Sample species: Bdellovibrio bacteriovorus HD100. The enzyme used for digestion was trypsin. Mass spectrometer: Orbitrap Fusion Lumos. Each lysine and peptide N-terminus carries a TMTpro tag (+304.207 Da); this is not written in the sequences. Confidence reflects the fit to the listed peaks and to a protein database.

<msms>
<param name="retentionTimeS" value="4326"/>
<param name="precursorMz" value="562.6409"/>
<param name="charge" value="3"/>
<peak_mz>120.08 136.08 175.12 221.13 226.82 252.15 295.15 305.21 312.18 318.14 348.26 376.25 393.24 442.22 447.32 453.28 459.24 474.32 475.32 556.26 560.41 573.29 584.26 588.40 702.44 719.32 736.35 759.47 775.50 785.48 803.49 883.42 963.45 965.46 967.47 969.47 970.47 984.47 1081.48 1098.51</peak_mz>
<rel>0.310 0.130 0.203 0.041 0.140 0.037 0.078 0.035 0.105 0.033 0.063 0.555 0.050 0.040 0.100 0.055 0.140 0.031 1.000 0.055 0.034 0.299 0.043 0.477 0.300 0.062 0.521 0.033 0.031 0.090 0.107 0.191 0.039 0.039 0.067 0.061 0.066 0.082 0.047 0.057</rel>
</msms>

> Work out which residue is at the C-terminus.
Arginine, R.

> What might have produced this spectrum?
AVLNTFYNFHR (0.99)

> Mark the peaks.
- y1 +R, 175.12
- y2 +H, 312.18
- y3 +F, 459.24
- y4 +N, 573.29
- y5 +Y, 736.35
- y6 +F, 883.42
- y6(2+), 442.22
- y7 +T, 984.47
- y8 +N, 1098.51
- b1 +A, 376.25
- b2 +V, 475.32
- b3 +L, 588.40
- b4 +N, 702.44
- b5 +T, 803.49
- y2-17, 295.15
- y4-17, 556.26
- y5-17, 719.32
- y8-17, 1081.48
- b5-18, 785.48
- a1, 348.26
- a2, 447.32
- a3, 560.41
- a5, 775.50
- imm(F), 120.08
- imm(Y), 136.08
- whole tag, 305.21

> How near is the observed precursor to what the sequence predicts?
The computed m/z is 562.6409; the error is therefore -0.1 ppm.

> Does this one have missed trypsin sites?
Missed sites: 0.

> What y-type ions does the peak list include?
y1, y2, y3, y4, y5, y6, y7 and y8.